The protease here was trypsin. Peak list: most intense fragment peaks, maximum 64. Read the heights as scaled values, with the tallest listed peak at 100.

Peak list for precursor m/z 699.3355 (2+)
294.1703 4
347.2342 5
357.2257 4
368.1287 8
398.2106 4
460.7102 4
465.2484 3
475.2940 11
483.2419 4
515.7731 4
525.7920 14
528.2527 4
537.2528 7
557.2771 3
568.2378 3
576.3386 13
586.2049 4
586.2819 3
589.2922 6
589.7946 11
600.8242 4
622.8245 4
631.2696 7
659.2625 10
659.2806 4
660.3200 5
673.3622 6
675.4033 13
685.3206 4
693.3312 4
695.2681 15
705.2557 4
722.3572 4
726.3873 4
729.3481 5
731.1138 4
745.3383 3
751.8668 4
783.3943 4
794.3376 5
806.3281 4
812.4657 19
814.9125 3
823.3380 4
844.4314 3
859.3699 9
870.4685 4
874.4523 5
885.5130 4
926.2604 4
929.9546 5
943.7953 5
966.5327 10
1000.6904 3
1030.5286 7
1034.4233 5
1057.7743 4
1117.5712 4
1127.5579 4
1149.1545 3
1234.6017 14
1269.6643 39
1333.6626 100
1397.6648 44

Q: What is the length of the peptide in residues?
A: The peptide has 12 residues.

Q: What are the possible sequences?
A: {"YGM(+15.99)M(+15.99)AHVTQSLK": "99%"}

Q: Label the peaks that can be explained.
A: y3 at 347.2342, b3 at 368.1287, y4 at 475.2940, y9^2+ at 515.7731, y5 at 576.3386, b5 at 586.2049, y10^2+ at 589.2922, b6-CH4SO at 659.2625, y6 at 675.4033, b6-H2O at 705.2557, y7 at 812.4657, y9 at 1030.5286, b9-NH3 at 1034.4233, y11 at 1234.6017, parent at 1397.6648

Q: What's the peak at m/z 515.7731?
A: The peak at m/z 515.7731 is assigned to y9^2+, which represents the last 9 residues (MAHVTQSLK), charge 2+.

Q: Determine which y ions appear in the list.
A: y3, y4, y5, y6, y7, y9, y10 and y11.

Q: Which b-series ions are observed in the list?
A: b3 and b5.